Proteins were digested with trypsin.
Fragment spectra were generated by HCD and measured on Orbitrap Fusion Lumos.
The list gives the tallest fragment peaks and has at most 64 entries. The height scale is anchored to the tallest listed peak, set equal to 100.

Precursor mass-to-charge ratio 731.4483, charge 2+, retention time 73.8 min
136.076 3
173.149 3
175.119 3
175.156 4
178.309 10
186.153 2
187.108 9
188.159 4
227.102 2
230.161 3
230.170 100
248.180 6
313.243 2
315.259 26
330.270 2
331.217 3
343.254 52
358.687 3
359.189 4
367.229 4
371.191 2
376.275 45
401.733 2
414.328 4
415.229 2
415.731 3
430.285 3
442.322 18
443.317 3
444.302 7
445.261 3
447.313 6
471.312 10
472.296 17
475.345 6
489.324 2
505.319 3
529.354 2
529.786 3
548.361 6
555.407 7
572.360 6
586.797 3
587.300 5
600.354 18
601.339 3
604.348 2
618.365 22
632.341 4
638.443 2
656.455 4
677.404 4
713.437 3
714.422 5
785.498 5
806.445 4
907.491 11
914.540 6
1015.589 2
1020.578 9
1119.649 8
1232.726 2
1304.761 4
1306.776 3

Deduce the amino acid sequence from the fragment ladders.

The 2+ precursor ion, m/z 731.4483, has neutral mass 1460.882 Da.

y ladder from the C-terminus, baseline water + proton = 19.018:
y1 376.275: +357.257 = K(+229.16)
y2 447.313: +71.038 = A
y3 548.361: +101.048 = T
y4 677.404: +129.043 = E
y5 806.445: +129.041 = E
y6 907.491: +101.046 = T
y7 1020.578: +113.087 = L/I
y8 1119.649: +99.071 = V
Subtracting the last y ion from MH+: 342.24 = L/I with the terminal +229.16

b ladder, read from the N-terminal end, beginning with a proton (1.007):
b1 343.254: +342.247 = L/I with the terminal +229.16
b2 442.322: +99.068 = V
b3 555.407: +113.085 = L/I
b4 656.455: +101.048 = T
b5 785.498: +129.043 = E
b6 914.540: +129.042 = E
b7 1015.589: +101.049 = T
The gap from the last b ion to the whole peptide (MH+, less water) is 428.29, which corresponds to a gap (could be A + K(+229.16), in either order)

Peptide matched to the spectrum: [TMT6plex]-LVITEETAK[TMT6plex], computed mass 1460.886 Da. Caveat: nothing in these steps tells L from I.

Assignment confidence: high
Interpreted peaks:
  230.170 whole tag
  315.259 a1
  343.254 b1
  376.275 y1
  414.328 a2
  430.285 y2-NH3
  442.322 b2
  447.313 y2
  548.361 y3
  555.407 b3
  638.443 b4-H2O
  656.455 b4
  677.404 y4
  785.498 b5
  806.445 y5
  907.491 y6
  914.540 b6
  1015.589 b7
  1020.578 y7
  1119.649 y8